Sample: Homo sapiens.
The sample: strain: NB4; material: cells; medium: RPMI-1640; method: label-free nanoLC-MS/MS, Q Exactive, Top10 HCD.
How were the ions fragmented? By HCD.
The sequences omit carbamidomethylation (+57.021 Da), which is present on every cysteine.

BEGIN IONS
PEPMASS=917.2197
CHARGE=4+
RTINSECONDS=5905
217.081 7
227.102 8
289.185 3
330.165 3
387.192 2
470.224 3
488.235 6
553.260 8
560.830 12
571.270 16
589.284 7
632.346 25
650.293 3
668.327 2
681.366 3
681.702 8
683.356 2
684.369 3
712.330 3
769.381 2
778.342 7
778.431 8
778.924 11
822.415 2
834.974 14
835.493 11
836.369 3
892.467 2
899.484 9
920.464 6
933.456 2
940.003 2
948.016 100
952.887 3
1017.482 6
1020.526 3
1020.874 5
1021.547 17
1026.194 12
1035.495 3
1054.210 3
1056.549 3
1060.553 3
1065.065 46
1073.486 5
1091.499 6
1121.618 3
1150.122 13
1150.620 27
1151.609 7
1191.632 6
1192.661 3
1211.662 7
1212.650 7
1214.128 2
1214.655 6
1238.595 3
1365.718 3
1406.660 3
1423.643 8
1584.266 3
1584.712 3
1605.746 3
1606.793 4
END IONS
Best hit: SELGTTPSGGGFFQGISFPEISTRPPLGSTELQAAK with an M+1 precursor
Estimated probability: 90%
Other possibilities: nothing close
Matched intensity: 72%
Bonds covered: 17 of 35
Protein: Lamina-associated polypeptide 2, isoform alpha (TMPO, P42166)
Protein's organism: Homo sapiens
Observed mass: 3664.850 Da (M+1 peak)
Stretches of unproven order: S1-E2, P7-F12, S22-R24, P25-Q33, A34-K36
Interpreted peaks: y18 2+ = 948.02; y20 2+ = 1065.07; y22 2+ isotope = 1150.62; y18 3+ = 632.35; y19 2+ = 1021.55; b6-H2O = 571.27; y16 2+ = 834.97; y22 2+ = 1150.12; y30 3+ = 1026.19; y17 2+ = 899.48; b15 = 1423.64; y19 3+ isotope = 681.70; int(PE) = 227.10; y15 2+ = 778.43; b6 = 589.28; y12 = 1211.66; b2 = 217.08; b12 = 1091.50; b5 = 488.24; b12-H2O = 1073.49; int(PEISTR) = 684.37; y3 = 289.19; y21 2+ = 1121.62; b3 = 330.17; b17-H2O = 1605.75; y19 3+ = 681.37; b5-H2O = 470.22; y20-NH3 2+ = 1056.55; b4 = 387.19; b7-H2O = 668.33; y23 2+ = 1214.13